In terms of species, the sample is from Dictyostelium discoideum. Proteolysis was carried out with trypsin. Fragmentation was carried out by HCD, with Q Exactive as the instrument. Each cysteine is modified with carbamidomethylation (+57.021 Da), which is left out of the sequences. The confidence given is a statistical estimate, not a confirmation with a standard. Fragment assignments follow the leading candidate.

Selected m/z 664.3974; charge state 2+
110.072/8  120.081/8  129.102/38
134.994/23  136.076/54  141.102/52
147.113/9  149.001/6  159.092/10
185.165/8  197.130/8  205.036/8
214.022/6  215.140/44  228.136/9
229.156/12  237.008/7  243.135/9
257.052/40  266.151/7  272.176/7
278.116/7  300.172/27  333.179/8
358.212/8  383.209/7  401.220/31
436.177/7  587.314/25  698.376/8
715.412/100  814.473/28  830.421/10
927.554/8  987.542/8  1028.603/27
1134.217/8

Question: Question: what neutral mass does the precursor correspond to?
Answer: 1326.780 Da [(m/z − 1.00728) × 2].

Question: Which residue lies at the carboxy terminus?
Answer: K, that is, lysine.

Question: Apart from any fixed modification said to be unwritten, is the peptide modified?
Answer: None to report.

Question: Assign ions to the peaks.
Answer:
* 147.113 = y1 +K
* 715.412 = y6
* 358.212 = y6^2+
* 814.473 = y7 +V
* 927.554 = y8 +L
* 1028.603 = y9 +T
* 300.172 = b2 +IW
* 401.220 = b3 +T
* 129.102 = y1-18
* 698.376 = y6-17
* 383.209 = b3-18
* 272.176 = a2
* 159.092 = imm W

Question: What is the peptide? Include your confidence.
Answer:
1. IWTLVPESVRK (firm)

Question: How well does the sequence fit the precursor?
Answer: Calculated m/z: 664.3903; error: +10.7 ppm.

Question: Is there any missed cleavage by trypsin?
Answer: No cut occurred after R10, so the count is 1.

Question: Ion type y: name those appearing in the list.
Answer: y1, y6, y7, y8 and y9.